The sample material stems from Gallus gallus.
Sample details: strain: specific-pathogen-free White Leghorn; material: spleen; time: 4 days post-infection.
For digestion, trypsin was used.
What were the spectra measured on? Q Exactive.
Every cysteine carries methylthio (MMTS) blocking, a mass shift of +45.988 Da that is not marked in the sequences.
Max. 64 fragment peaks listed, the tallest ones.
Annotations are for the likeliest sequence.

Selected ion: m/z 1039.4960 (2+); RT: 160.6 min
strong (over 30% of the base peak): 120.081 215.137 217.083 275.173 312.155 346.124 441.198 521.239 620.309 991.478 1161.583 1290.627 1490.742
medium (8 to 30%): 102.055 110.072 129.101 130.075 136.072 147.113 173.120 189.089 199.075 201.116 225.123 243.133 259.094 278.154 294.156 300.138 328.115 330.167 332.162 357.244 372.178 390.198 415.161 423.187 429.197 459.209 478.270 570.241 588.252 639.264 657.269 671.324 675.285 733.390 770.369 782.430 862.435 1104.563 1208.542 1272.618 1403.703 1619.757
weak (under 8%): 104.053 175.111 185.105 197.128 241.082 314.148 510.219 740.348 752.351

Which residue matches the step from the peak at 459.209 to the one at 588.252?
The interval measures 129.043 and matches glutamate (E), residue mass 129.043.

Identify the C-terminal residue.
It is lysine (K).

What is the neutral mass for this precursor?
From (m/z − 1.00728) × 2 we get 2076.977 Da.

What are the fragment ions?
y1 at 147.11 | y3 at 275.17 | y4 at 390.20 | y5 at 521.24 | y6 at 620.31 | y7 at 733.39 | y8 at 862.44 | y9 at 991.48 | y10 at 1104.56 | y11 at 1161.58 | y12 at 1290.63 | y13 at 1403.70 | y14 at 1490.74 | b2 at 243.13 | b3 at 330.17 | b4 at 459.21 | b5 at 588.25 | b6 at 675.29 | y1-H2O at 129.10 | y12-H2O at 1272.62 | b2-H2O at 225.12 | b3-H2O at 312.16 | b4-H2O at 441.20 | b5-H2O at 570.24 | b6-H2O at 657.27 | a1 at 102.06 | a2 at 215.14 | internal SE-CO at 189.09 | internal SE at 217.08 | internal EE-H2O at 241.08 | internal EE at 259.09 | internal SEE-H2O at 328.12 | internal SEE at 346.12 | internal LEE at 372.18 | internal EGLE at 429.20 | imm. M at 104.05

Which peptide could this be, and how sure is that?
ELSEESLEGLEEIVMDGAK
Confidence in the match: 0.99

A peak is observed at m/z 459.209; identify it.
That's b4 at m/z 459.209, in other words the first 4 residues (ELSE), charge 1+.

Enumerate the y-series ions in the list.
y1, y3, y4, y5, y6, y7, y8, y9, y10, y11, y12, y13 and y14.

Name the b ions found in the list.
b2, b3, b4, b5 and b6.